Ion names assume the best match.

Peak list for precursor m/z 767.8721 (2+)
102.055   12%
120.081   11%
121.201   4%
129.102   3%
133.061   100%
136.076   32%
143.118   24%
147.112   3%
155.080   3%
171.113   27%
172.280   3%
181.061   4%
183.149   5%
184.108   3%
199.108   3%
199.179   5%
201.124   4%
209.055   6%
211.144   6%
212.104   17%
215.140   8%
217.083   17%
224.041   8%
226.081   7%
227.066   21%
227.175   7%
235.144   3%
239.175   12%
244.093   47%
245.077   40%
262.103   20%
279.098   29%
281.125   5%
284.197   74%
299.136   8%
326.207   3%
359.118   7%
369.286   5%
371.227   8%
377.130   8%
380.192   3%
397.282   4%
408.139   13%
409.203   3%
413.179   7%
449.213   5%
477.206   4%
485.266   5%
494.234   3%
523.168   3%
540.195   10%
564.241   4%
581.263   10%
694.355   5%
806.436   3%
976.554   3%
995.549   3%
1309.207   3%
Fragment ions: 133.061 y1+, 284.197 b3+, 244.093 y2-H2O+, 245.077 y2-NH3+, 136.076 Y immonium, 279.098 YD internal, 171.113 b2+, 143.118 a2+, 262.103 y2+, 212.104 PN internal, 408.139 YDE internal, 102.055 E immonium, 540.195 y4+, 377.130 y3+, 371.227 ILSG internal, 299.136 PNS internal, 227.175 II internal, 359.118 y3-H2O+, 369.286 a4+, 199.179 II-CO internal, 281.125 PNS-H2O internal, 397.282 b4+, 201.124 LS internal, 995.549 b11+, 523.168 y4-NH3+, 155.080 GP internal, 184.108 PN-CO internal
Ranked matches:
- GIILSGGPNSVYDEN	0.99
Calculated monoisotopic mass: 1533.7311 Da; Precursor error: -0.9 ppm; Share of listed intensity explained: 74%; Bond coverage: 7 of 14; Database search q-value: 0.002; Protein match: GMP synthase [glutamine-hydrolyzing] (guaA, P29727); Residues: 52-66; Taxon: Bacillus subtilis; Specificity: one end was not made by the enzyme; Order not fixed by the main ion series: G1-I2, S5-V11

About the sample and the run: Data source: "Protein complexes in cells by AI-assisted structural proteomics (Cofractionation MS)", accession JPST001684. Species of origin: Bacillus subtilis subsp. subtilis str. 168. Recorded for this sample: strain: 168. Peptides were produced with trypsin as the protease. For these measurements the instrument was Q Exactive.